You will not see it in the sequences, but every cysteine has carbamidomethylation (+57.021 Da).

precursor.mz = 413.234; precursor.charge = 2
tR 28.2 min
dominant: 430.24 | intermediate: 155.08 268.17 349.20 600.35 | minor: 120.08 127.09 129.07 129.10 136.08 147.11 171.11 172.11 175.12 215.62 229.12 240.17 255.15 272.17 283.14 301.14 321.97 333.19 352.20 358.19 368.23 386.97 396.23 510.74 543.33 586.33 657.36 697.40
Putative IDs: {"GAPGIPGTR": 0.99}
Elemental formula: C35H60N12O11; Monoisotopic mass: 824.4505 Da; Bond coverage: 6 of 8; From protein: Collagen alpha-1(X) chain (COL10A1, Q03692); Taxon: Homo sapiens; Neutral mass: 824.453 Da; Residues the ladder does not order: G1-A2, G7-T8
Assignments: 127.09 [internal PG-CO], 129.07 [b2], 155.08 [internal PG], 171.11 [internal GI], 175.12 [y1], 215.62 [y4++], 255.15 [a4], 268.17 [internal PGI], 272.17 [y5++], 283.14 [b4], 333.19 [y3], 349.20 [y7++], 368.23 [a5], 396.23 [b5], 430.24 [y4], 543.33 [y5], 600.35 [y6], 697.40 [y7]

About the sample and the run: Biological source: Homo sapiens. Proteins were cut into peptides with trypsin. Acquired with HCD fragmentation.